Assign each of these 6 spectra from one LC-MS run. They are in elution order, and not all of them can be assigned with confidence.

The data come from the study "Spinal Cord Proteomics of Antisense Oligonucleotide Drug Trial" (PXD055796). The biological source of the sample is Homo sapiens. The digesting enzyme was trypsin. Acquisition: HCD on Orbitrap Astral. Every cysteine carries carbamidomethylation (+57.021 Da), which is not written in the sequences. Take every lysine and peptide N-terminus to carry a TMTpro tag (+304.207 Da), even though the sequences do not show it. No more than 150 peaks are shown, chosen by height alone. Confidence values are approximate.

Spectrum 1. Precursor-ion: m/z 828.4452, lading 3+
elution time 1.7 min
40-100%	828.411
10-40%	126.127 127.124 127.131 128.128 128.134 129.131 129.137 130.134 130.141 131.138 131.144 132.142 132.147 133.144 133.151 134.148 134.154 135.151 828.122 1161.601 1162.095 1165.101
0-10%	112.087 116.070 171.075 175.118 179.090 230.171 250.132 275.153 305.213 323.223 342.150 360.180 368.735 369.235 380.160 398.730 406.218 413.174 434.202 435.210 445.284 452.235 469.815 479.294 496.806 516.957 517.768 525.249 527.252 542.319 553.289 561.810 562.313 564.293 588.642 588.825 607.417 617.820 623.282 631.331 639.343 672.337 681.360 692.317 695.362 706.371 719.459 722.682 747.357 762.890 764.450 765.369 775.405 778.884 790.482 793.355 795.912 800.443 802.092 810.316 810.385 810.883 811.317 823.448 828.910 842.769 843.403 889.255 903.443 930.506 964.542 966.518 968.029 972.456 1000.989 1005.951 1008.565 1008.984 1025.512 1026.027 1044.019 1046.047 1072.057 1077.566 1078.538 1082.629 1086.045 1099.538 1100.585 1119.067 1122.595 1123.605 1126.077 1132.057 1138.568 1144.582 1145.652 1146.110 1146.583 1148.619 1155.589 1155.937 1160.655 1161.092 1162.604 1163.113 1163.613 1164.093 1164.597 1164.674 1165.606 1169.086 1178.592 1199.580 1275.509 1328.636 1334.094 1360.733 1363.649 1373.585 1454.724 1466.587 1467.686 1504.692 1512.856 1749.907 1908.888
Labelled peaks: 607.417 is y2 +RK, 368.735 is y3++ +E, 1122.595 is y6 +QEE, 561.810 is y6++, 765.369 is y9++ +EYD, 1046.047 is y11++ +KE, 1082.629 is b4, 1360.733 is b6 +YD, 553.289 is y6-NH3++, 112.087 is immonium R-NH3, 305.213 is tag ion, 126.127 is reporter, 127.124 is reporter, 127.131 is reporter, 128.128 is reporter, 128.134 is reporter, 129.131 is reporter, 129.137 is reporter, 130.134 is reporter, 130.141 is reporter, 131.138 is reporter, 131.144 is reporter, 132.142 is reporter, 132.147 is reporter, 133.144 is reporter, 133.151 is reporter, 134.148 is reporter, 134.154 is reporter, 135.151 is reporter, 369.235 is y3++ 13C, 562.313 is y6++ 13C, 1123.605 is y6 13C
Call: SKEEYDQEEERK with an M+1 precursor (unlikely, 35%)

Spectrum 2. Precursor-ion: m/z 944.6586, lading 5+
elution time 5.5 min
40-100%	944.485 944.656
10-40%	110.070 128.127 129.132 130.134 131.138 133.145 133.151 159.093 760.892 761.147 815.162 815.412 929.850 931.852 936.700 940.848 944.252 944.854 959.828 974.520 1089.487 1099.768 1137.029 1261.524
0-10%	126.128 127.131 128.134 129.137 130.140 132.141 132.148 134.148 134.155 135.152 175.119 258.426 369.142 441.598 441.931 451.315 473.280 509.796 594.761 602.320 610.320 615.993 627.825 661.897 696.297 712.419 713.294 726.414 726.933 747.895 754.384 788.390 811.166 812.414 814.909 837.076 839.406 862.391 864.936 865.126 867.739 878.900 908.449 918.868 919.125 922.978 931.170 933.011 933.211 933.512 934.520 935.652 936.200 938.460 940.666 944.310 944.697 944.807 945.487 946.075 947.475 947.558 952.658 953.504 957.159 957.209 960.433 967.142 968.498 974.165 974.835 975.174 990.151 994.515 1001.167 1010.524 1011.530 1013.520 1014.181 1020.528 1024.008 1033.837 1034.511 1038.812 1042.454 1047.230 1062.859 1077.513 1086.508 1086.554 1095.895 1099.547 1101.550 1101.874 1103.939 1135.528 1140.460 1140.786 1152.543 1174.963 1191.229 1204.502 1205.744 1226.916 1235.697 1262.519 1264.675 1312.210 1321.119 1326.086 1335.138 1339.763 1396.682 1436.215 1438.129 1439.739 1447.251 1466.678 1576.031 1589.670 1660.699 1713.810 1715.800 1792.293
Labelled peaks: 175.119 is y1 +R, 473.280 is y4 +GLQ, 602.320 is y5 +E, 788.390 is y7 +GE, 960.433 is y9 +GD, 1089.487 is y10 +E, 1204.502 is y11 +D, 1261.524 is y12 +G, 1589.670 is y15 +EAQ, 1660.699 is y16 +A, 661.897 is b8++, 726.414 is b9++ +E, 933.011 is b14++, 974.165 is b23+++, 1086.554 is b26+++ +HAE, 940.666 is prec-H2O^5, 940.848 is prec-NH3^5, 944.252 is prec^5, 110.070 is immonium H, 159.093 is immonium W, 126.128 is reporter, 127.131 is reporter, 128.127 is reporter, 128.134 is reporter, 129.132 is reporter, 129.137 is reporter, 130.134 is reporter, 130.140 is reporter, 131.138 is reporter, 132.141 is reporter, 132.148 is reporter, 133.145 is reporter, 133.151 is reporter, 134.148 is reporter, 134.155 is reporter, 135.152 is reporter, 933.512 is b14++ 13C, 1262.519 is y12 13C
Call: AGTGLKGEEVEGAGWMPGREPTTHAEAQGDEGDGEEGLQR with an M+2 precursor (probable, 90%)
Theoretical neutral mass: 4716.2607 Da; Organism: Homo sapiens; Order taken from the database: A1-E8, V10-G14, W15-T23, A27-Q28, G32-D33, G34-E35, G37-Q39

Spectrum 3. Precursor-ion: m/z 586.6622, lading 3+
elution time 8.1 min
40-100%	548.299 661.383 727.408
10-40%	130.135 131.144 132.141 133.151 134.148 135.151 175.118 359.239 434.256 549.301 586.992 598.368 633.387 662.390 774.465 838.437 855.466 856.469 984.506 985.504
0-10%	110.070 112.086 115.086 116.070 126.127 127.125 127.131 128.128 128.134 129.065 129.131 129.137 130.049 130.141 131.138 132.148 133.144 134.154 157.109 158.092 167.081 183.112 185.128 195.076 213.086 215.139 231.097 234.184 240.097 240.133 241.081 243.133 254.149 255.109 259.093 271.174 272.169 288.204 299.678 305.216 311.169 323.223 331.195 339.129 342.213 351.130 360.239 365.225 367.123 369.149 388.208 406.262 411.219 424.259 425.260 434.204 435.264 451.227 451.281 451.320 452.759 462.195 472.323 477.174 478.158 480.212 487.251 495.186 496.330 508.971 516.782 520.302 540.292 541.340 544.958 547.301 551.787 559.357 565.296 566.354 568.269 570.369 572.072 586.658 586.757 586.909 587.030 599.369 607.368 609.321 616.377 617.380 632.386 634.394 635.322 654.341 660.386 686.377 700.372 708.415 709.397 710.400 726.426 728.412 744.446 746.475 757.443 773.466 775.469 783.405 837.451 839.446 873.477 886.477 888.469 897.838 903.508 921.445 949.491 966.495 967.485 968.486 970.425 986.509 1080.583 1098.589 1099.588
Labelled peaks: nothing assigned
Call: not identified

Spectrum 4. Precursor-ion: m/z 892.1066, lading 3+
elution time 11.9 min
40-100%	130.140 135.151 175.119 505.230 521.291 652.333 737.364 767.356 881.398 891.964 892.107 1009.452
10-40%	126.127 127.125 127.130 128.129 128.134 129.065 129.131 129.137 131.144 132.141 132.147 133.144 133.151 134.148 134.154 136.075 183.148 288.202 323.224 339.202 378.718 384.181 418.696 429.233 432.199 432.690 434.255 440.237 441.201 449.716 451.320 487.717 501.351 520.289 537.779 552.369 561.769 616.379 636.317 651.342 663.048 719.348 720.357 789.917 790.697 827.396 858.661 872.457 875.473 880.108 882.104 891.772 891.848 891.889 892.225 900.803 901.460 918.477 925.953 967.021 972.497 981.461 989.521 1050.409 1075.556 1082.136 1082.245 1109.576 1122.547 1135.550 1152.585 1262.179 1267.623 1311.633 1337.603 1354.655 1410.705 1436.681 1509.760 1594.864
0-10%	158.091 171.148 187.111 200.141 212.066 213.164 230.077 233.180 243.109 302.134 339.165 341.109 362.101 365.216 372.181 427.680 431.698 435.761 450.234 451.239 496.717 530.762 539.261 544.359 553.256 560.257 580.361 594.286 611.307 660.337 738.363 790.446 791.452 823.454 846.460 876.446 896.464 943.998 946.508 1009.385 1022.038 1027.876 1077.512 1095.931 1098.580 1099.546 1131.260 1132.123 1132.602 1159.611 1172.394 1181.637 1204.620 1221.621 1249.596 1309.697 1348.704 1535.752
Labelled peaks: 175.119 is y1 +R, 288.202 is y2 +L, 544.359 is y4 +R[Deamidated]V, 918.477 is y7 +QMD, 989.521 is y8 +A, 1152.585 is y9 +Y, 1267.623 is y10 +D, 1354.655 is y11 +S, 1077.512 is y18++, 521.291 is b2 +TD, 652.333 is b3 +M, 767.356 is b4 +D, 881.398 is b5 +N, 1009.452 is b6 +Q, 1122.547 is b7 +I, 1221.621 is b8 +V, 158.091 is y1-NH3, 901.460 is y7-NH3, 972.497 is y8-NH3, 1135.550 is y9-NH3, 1249.596 is y10-H2O, 1337.603 is y11-NH3, 1436.681 is y12-NH3, 1535.752 is y13-NH3, 981.461 is a6, 892.107 is prec+++, 302.134 is internal VSD, 362.101 is internal DMD, 136.075 is immonium Y, 126.127 is reporter, 127.125 is reporter, 127.130 is reporter, 128.129 is reporter, 128.134 is reporter, 129.131 is reporter, 129.137 is reporter, 130.140 is reporter, 131.144 is reporter, 132.141 is reporter, 132.147 is reporter, 133.144 is reporter, 133.151 is reporter, 134.148 is reporter, 134.154 is reporter, 135.151 is reporter
Call: TDMDNQIVVSDYAQMDR[Deamidated]VLR (probable, 90%)
Theoretical neutral mass: 2673.3063 Da; Organism: Homo sapiens; Order taken from the database: T1-D2, Q14-D16, R17-V18

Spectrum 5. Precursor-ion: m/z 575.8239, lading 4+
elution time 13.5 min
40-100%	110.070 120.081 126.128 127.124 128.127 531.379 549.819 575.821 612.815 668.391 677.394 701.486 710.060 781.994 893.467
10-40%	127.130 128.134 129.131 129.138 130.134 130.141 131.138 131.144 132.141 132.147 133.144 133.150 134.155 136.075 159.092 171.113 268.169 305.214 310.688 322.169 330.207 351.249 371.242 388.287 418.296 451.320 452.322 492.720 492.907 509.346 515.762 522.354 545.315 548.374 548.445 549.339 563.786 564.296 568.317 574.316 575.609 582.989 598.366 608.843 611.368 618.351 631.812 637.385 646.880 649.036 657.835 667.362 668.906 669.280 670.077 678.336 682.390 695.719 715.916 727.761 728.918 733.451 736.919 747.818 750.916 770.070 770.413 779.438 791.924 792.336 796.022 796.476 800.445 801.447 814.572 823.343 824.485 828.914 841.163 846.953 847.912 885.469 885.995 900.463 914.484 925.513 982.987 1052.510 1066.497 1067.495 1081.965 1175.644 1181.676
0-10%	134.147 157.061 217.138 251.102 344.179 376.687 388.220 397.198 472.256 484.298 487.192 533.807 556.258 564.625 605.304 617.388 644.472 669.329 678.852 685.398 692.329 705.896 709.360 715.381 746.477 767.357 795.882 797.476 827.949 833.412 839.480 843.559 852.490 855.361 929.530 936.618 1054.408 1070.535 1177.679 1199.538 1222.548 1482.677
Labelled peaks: nothing assigned
Call: unidentified

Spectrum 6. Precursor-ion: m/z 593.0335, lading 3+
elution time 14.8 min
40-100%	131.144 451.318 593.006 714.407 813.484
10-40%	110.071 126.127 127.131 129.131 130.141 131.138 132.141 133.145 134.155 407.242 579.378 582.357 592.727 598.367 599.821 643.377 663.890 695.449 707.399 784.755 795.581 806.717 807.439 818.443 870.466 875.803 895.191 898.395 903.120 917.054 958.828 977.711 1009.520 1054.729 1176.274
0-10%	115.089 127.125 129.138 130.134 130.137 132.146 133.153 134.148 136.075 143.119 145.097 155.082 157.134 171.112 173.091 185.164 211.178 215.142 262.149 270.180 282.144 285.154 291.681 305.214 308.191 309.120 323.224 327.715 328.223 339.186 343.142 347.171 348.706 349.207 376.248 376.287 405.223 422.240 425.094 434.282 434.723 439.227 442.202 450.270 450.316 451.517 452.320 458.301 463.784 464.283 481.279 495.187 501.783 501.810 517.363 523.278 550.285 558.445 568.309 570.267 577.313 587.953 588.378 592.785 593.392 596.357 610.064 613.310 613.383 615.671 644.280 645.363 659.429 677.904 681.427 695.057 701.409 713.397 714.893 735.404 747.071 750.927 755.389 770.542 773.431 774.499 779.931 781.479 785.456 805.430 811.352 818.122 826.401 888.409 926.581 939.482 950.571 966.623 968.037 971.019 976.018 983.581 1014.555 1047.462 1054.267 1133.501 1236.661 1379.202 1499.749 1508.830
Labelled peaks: 451.318 is y1 +K, 582.357 is y2 +M, 291.681 is y2++, 695.449 is y3 +L, 376.248 is b1 +A, 643.377 is b4 +D[Dehydrated]GL, 714.407 is b5 +A, 813.484 is b6 +V, 983.581 is b8 +IG, 270.180 is internal VIG, 305.214 is tag ion, 126.127 is reporter, 127.125 is reporter, 127.131 is reporter, 129.131 is reporter, 129.138 is reporter, 130.134 is reporter, 130.137 is reporter, 130.141 is reporter, 131.138 is reporter, 131.144 is reporter, 132.141 is reporter, 132.146 is reporter, 133.145 is reporter, 133.153 is reporter, 134.148 is reporter, 134.155 is reporter, 452.320 is y1 13C
Call: AD[Dehydrated]GLAVIGVLMK (probable, 85%)
Theoretical neutral mass: 1776.0829 Da; Organism: Homo sapiens; Order taken from the database: D2-L4, I7-G8